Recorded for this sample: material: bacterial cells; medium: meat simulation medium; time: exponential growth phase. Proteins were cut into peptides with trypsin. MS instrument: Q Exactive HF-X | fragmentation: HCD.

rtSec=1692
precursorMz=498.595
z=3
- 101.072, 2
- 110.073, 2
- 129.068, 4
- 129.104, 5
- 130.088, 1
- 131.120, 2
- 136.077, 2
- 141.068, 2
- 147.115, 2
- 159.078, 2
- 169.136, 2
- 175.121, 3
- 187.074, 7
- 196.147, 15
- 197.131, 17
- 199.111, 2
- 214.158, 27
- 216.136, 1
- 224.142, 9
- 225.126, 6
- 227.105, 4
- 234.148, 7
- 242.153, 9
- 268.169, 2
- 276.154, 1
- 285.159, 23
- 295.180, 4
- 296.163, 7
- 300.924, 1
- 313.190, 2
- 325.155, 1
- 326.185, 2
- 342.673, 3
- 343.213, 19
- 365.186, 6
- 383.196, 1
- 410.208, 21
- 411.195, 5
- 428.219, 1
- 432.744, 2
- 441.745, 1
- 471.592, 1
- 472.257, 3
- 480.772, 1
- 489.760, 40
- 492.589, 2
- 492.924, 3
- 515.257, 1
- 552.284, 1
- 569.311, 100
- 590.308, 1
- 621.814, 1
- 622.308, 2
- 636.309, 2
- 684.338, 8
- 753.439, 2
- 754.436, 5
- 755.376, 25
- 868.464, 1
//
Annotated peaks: 101.072 -> a1+ | 110.073 -> immonium H | 129.104 -> y1-H2O+ | 130.088 -> y1-NH3+ | 147.115 -> y1+ | 214.158 -> a2+ | 216.136 -> y2-H2O+ | 224.142 -> b2-H2O+ | 225.126 -> b2-NH3+ | 234.148 -> y2+ | 242.153 -> b2+ | 492.589 -> precursor-H2O+++ | 515.257 -> b9-NH3++ | 621.814 -> b11-H2O++ | 622.308 -> b11-NH3++
First choice: QLVNHGHIM(ox)VDSK
ID confidence: highly likely
PTMs: oxidation on M9 | Backbone bonds with an ion: 3 of 12 | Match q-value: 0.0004